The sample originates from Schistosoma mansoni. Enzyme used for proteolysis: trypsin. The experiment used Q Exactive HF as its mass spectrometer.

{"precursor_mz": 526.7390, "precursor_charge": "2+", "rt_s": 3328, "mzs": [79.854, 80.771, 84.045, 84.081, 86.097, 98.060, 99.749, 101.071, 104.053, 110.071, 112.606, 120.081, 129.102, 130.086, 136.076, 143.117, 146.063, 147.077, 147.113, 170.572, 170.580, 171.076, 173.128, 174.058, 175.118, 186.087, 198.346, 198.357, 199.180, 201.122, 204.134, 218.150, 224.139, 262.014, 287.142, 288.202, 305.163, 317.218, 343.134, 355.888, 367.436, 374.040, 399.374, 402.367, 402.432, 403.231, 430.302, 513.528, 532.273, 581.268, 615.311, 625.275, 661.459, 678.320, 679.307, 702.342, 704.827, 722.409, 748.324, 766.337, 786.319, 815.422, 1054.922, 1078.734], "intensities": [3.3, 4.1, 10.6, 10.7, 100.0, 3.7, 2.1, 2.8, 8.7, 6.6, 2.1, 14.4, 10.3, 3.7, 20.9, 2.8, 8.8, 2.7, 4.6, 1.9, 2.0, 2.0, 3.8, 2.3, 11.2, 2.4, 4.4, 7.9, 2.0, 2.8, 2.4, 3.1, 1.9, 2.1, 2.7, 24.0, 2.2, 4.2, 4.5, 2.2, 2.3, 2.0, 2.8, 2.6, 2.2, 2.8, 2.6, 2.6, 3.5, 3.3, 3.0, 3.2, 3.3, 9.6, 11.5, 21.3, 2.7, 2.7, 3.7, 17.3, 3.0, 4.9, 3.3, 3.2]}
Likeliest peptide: (+42.01)-MLSM(+15.99)EDIR
Estimated confidence: near certain
Close rivals: none close
Precursor mass error: -4.1 ppm
Share of listed intensity explained: 56%
Bonds covered: 7 of 7
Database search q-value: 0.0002
Precursor neutral mass: 1051.463 Da
Stretches of unproven order: none
Ions assigned: 175.118 (y1), 288.202 (y2), 403.231 (y3), 532.273 (y4), 679.307 (y5), 766.337 (y6), 174.058 (b1), 287.142 (b2), 615.311 (y5-CH4SO), 702.342 (y6-CH4SO), 748.324 (y6-H2O), 815.422 (y7-CH4SO), 146.063 (a1), 173.128 (internal LS-CO), 201.122 (internal LS), 84.045 (imm. E-H2O), 86.097 (imm. L/I), 104.053 (imm. M)